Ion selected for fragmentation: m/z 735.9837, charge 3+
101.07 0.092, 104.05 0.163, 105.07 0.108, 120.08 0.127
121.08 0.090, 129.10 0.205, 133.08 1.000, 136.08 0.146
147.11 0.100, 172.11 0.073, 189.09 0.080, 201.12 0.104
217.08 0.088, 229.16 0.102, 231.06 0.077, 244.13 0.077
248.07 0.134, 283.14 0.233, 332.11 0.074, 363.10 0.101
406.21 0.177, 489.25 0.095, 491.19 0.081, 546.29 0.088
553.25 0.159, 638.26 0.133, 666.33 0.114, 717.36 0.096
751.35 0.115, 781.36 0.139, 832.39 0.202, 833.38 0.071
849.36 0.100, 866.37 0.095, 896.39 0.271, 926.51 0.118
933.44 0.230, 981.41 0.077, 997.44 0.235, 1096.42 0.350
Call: SC(+57.02)DKFLDDDLTDDIM(+15.99)C(+57.02)VK [99%]
PTMs: carbamidomethylation on C2, oxidation on M15 and carbamidomethylation on C16 | Chemical formula: C90H144N22O36S3 | Precursor mass error: +0.8 ppm | Explained intensity: 65% | Bonds covered: 15 of 17 | Source protein: Alpha-lactalbumin (LALBA, P00711) | Protein positions: 95-112 | Residues the ladder does not order: S1-C2, C16-V17
Annotated peaks: [(147.11, "y1 +K"), (406.21, "y3 +C(+57.02)V"), (553.25, "y4 +M(+15.99)"), (666.33, "y5 +I"), (781.36, "y6 +D"), (896.39, "y7 +D"), (997.44, "y8 +T"), (248.07, "b2 +SC(+57.02)"), (363.10, "b3 +D"), (491.19, "b4 +K"), (638.26, "b5 +F"), (751.35, "b6 +L"), (866.37, "b7 +D"), (981.41, "b8 +D"), (1096.42, "b9 +D"), (129.10, "y1-H2O"), (229.16, "y2-NH3"), (489.25, "y4-CH4SO"), (717.36, "y6-CH4SO"), (832.39, "y7-CH4SO"), (933.44, "y8-CH4SO"), (849.36, "b7-NH3"), (189.09, "int(TD-CO)"), (217.08, "int(TD)"), (231.06, "int(DD)"), (244.13, "int(DK)"), (332.11, "int(TDD)"), (104.05, "immonium M"), (120.08, "immonium F")]

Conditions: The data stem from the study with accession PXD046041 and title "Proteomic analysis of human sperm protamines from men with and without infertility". This one is from Homo sapiens. Recorded for this sample: material: sperm; extract: acid-extracted protamines, gel bands of protamine 1 and 2. The proteins underwent trypsin digestion. Spectrometer: Orbitrap Fusion Lumos.